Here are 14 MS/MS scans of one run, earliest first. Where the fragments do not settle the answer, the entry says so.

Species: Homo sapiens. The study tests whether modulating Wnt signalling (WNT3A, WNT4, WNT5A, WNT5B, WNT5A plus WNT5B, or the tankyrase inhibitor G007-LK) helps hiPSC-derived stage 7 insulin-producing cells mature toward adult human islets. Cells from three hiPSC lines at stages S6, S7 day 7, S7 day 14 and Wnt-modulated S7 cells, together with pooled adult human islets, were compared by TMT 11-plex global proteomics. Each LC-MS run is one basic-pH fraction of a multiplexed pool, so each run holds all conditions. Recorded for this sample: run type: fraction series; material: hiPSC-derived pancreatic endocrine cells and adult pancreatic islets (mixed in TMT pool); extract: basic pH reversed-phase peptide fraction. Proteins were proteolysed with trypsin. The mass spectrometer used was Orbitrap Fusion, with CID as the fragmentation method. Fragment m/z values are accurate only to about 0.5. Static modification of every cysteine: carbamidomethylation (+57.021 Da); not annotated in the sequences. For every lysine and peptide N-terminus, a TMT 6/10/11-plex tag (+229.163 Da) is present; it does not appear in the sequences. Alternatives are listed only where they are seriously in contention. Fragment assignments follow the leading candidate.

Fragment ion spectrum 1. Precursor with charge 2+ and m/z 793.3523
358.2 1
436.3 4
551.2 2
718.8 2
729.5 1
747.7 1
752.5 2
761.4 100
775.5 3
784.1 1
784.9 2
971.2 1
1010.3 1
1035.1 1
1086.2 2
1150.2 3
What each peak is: y3 +CTR 436.3 | y4 +D 551.2 | b1 +Q 358.2 | b8 1150.2
Hits:
#1 QM[Oxidation]AGCLEDCTR (90%)

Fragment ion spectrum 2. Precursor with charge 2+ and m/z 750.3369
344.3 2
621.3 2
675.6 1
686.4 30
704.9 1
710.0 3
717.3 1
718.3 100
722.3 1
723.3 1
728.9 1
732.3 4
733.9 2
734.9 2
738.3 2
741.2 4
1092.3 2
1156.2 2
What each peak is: y5 710.0 | p-H2O++ 741.2
Hits:
#1 NPAMM[Oxidation]QEM[Oxidation]MR (15%)
#2 NPAM[Oxidation]MQEM[Oxidation]MR (15%)
#3 NPAMM[Oxidation]QEMM[Oxidation]R (10%)
#4 NPAM[Oxidation]MQEMM[Oxidation]R (10%)
#5 something unlisted (50%)
Positional isomers that this scan does not fully resolve.

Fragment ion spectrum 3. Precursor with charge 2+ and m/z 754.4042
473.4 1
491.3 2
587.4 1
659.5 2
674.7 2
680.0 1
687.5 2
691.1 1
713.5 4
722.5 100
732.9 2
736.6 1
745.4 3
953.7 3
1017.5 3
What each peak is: y4 587.4 | y5 +S 674.7 | b2 +TC 491.3 | p-H2O++ 745.4
Hits:
#1 TCPVM[Oxidation]SGGPK (90%)

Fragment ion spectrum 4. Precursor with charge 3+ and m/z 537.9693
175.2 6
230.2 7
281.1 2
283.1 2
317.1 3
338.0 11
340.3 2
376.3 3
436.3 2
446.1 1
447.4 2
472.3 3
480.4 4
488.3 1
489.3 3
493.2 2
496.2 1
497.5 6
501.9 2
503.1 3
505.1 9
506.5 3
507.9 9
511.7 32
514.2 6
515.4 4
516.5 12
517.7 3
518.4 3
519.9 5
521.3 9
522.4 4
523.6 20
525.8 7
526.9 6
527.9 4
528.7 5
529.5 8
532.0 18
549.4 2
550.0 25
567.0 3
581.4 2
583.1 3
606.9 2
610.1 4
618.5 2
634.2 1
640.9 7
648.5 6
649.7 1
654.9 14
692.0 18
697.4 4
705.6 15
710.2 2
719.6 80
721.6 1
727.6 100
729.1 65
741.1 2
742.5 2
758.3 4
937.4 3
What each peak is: y1 +R 175.2 | y4 +PLE 514.2 | y6++ +CK 516.5 | y7++ +T 567.0 | y8++ +Y 648.5 | b1 +S 317.1 | b2 +Y 480.4 | b5++ +TCK 550.0 | b7++ +PL 654.9 | b8++ +E 719.6 | p-H2O+++ 532.0
Hits:
#1 SYTCKPLER (99%)

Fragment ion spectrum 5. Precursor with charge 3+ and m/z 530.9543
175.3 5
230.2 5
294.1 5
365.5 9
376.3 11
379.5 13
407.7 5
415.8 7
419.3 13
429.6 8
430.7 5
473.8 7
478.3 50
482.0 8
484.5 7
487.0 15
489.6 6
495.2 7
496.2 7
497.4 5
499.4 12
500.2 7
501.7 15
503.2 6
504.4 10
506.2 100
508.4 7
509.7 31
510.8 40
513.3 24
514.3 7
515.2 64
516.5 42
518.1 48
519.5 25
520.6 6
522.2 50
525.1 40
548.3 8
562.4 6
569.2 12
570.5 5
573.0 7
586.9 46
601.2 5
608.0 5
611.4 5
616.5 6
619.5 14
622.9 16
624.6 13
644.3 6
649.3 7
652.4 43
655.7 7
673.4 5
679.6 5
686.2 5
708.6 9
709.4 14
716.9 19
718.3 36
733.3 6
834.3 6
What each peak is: y1 +R 175.3 | y3 +ML 419.3 | y4 +E 548.3 | y5 +A 619.5 | y6 +N 733.3 | y7 +T 834.3 | b2 +LR 499.4 | b4++ +EE 379.5 | b5++ +T 429.6 | b6++ +N 487.0 | b7++ +A 522.2 | b8++ +E 586.9 | b9++ +M 652.4 | b10++ +L 709.4 | b7-H2O++ 513.3 | p-H2O+++ 525.1
Hits:
#1 LREETNAEMLR (99%)

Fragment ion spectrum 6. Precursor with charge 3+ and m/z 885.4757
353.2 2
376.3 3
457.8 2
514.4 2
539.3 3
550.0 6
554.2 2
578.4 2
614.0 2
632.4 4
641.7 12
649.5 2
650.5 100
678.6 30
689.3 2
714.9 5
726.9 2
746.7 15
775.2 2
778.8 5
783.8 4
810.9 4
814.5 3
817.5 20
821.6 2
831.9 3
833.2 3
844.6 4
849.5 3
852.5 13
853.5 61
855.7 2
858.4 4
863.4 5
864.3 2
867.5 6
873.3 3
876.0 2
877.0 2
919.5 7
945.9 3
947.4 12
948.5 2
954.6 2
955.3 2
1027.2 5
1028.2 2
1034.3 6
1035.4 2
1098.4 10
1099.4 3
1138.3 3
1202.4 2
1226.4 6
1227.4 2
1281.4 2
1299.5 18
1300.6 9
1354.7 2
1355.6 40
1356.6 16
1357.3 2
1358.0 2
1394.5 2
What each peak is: y1 +K 376.3 | y6 833.2 | y8 +GG 947.4 | y9 +S 1034.3 | y11 +PA 1202.4 | y12 +P 1299.5 | y12++ 650.5 | y13++ +E 714.9 | y14++ +Q 778.8 | y15++ +A 814.5 | y17++ +PL 919.5 | b6 817.5 | b9 +PLA 1098.4 | b10 +Q 1226.4 | b11 +E 1355.6 | b11++ 678.6 | b14++ +PPA 810.9 | y7-NH3 873.3 | b18-H2O++ 945.9 | y12-NH3++ or y12-H2O++ 641.7 | y8 13C 948.5 | y9 13C 1035.4 | b9 13C 1099.4 | b10 13C 1227.4 | y12 13C 1300.6 | b11 13C 1356.6
Hits:
#1 ATASEQPLAQEPPASGGSPATTK (99%)

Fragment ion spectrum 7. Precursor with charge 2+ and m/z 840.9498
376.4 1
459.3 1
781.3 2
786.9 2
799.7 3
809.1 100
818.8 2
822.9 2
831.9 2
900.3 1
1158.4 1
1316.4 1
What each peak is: b8 1158.4 | p-H2O++ 831.9
Hits:
#1 AYTSETYLM[Oxidation]K (90%)

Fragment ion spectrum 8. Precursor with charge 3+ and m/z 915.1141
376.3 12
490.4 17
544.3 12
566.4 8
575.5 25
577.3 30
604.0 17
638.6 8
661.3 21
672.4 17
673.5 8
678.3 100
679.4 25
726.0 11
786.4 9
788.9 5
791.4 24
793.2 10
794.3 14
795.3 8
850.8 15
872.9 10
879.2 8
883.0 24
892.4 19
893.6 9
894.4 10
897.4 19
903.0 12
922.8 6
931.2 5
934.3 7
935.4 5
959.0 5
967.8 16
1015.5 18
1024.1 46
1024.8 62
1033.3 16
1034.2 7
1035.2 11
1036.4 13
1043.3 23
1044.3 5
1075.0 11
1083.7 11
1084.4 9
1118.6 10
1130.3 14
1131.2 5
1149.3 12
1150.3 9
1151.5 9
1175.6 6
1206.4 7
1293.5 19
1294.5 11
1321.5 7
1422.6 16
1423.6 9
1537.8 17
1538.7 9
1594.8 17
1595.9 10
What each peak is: y1 +K 376.3 | y2 +N 490.4 | y3 +S 577.3 | y4 +T 678.3 | y5 +I 791.4 | y6 +T 892.4 | y8++ +PC 575.5 | y9 +G 1206.4 | y9++ 604.0 | y10 +D 1321.5 | y11++ +E 726.0 | y13++ +SY 850.8 | y16++ +NQE 1036.4 | b3 +NSI 544.3 | b4 +Q 672.4 | b5 +N 786.4 | b7 +QE 1043.3 | b8 +S 1130.3 | b9 +Y 1293.5 | b10 +E 1422.6 | b11 +D 1537.8 | b12 +G 1594.8 | b16++ 1033.3 | b17++ +T 1084.4 | b6-NH3 897.4 | b12-H2O++ 788.9 | b15-H2O++ 967.8 | b16-H2O++ 1024.8 | b17-H2O++ 1075.0 | b18-H2O++ 1118.6 | b19-H2O++ 1175.6 | a7 1015.5 | y10++ or y4-NH3 661.3 | b4 13C 673.5 | y4 13C 679.4 | b7 13C 1044.3 | b8 13C 1131.2 | b9 13C 1294.5 | b10 13C 1423.6 | b11 13C 1538.7 | b12 13C 1595.9
Hits:
#1 NSIQNQESYEDGPCTITSNK (99%)

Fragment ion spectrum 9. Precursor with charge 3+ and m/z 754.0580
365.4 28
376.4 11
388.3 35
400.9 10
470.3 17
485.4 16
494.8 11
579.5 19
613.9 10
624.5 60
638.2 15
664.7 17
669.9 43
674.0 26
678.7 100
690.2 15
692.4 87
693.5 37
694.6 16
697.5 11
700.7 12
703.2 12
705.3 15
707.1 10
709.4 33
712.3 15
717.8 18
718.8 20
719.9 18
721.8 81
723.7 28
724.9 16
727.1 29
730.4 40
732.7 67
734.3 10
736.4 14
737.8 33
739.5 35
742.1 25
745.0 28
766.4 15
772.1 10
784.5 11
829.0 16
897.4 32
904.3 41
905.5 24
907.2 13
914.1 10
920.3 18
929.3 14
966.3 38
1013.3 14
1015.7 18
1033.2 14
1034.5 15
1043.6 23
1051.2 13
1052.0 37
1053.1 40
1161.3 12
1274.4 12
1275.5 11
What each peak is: y8 730.4 | y19++ 966.3 | b5++ 400.9 | b9++ 624.5 | b10++ +V 674.0 | b12++ +LA 766.4 | b19++ 1043.6 | y8-H2O 712.3
Hits:
#1 VAERDGFQDVLAPGEGSAGR (90%)

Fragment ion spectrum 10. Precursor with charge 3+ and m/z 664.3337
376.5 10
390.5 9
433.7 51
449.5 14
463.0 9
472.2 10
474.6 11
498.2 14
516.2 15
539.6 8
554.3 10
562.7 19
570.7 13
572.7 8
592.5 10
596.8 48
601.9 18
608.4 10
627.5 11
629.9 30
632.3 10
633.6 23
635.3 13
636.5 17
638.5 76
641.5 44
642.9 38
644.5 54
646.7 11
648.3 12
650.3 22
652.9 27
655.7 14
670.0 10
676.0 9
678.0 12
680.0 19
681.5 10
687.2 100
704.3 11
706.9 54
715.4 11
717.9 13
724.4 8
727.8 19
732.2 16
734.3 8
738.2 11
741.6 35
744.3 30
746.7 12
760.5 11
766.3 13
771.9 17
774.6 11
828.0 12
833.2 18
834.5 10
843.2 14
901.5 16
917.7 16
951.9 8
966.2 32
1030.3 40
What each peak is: y3 +NCR 449.5 | y5 +AI 633.6 | y6 +T 734.3 | y10++ 627.5 | y11++ +P 676.0 | b4 641.5 | b6 +PY 901.5 | b7++ +E 516.2 | b8++ +L 572.7 | b10++ +NT 680.0
Hits:
#1 DAPQPYELNTAINCR (90%)

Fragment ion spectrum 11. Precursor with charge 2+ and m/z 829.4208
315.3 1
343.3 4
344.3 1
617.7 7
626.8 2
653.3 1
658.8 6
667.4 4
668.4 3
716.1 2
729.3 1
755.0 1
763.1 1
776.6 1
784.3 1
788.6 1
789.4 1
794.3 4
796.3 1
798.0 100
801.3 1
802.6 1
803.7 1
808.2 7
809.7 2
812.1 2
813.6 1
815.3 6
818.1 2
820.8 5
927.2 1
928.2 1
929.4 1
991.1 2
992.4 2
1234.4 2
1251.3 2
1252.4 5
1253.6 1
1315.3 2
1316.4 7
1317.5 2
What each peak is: y4 667.4 | y9 1315.3 | b1 +L 343.3
Hits:
#1 LPCEM[Oxidation]DFSGK (90%)

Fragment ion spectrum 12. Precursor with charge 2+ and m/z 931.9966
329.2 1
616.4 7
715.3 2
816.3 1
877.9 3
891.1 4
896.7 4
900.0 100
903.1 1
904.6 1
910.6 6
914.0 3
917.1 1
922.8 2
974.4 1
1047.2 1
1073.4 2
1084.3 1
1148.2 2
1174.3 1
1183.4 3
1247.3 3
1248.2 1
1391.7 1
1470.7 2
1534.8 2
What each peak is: y12 1247.3 | b4 616.4 | b5 +V 715.3 | b6 +T 816.3 | b8 +SA 974.4 | b9 +V 1073.4 | b12 +M[Oxidation]GN 1391.7 | b13-H2O 1470.7 | y12 13C 1248.2
Hits:
#1 VTADVTSAVM[Oxidation]GNPVTR (90%)

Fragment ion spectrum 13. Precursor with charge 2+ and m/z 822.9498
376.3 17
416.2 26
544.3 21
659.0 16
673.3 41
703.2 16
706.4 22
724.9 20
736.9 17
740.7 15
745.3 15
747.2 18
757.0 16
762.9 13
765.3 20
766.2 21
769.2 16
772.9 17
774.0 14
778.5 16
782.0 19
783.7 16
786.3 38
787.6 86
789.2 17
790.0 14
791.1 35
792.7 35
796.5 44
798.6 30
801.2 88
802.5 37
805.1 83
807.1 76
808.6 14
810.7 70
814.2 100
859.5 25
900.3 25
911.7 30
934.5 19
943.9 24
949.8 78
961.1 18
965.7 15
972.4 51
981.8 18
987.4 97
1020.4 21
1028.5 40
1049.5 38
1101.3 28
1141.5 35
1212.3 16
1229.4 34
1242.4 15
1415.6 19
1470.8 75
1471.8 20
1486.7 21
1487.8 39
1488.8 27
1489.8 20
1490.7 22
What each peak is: y6 745.3 | y7 +N 859.5 | y8 +L 972.4 | y9 +E 1101.3 | y10 +Q 1229.4 | b1 +W 416.2 | b2 +Q 544.3 | b3 +E 673.3 | b4 +L 786.3 | b5 +N 900.3 | b6 +Q 1028.5 | b7 +L 1141.5 | b10 +TID 1470.8 | b4-NH3 769.2 | p-H2O++ 814.2 | b10 13C 1471.8
Hits:
#1 WQELNQLTIDR (99%)

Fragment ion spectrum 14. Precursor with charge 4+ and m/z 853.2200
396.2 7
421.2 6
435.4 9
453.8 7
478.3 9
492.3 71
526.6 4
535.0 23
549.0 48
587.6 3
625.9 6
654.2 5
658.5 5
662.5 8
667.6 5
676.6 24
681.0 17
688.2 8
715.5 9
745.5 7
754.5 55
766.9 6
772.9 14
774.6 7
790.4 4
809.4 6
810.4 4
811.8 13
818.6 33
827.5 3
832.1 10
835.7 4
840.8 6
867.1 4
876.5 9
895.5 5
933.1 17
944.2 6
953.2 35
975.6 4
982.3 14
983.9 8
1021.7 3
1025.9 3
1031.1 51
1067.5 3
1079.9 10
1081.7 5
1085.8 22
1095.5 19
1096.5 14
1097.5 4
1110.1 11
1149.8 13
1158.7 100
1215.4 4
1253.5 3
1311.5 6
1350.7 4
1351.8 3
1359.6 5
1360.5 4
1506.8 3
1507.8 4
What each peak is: y4 790.4 | y9 1359.6 | y10 +F 1506.8 | y11++ +D 811.8 | b1 +K 587.6 | b2 +A 658.5 | b5++ +PLN 492.3 | b9 1350.7 | y14++ or b5 982.3 | b9 13C 1351.8 | y9 13C 1360.5
Hits:
#1 KAPLNIPGTPVLEDFPQNDDEKER (99%)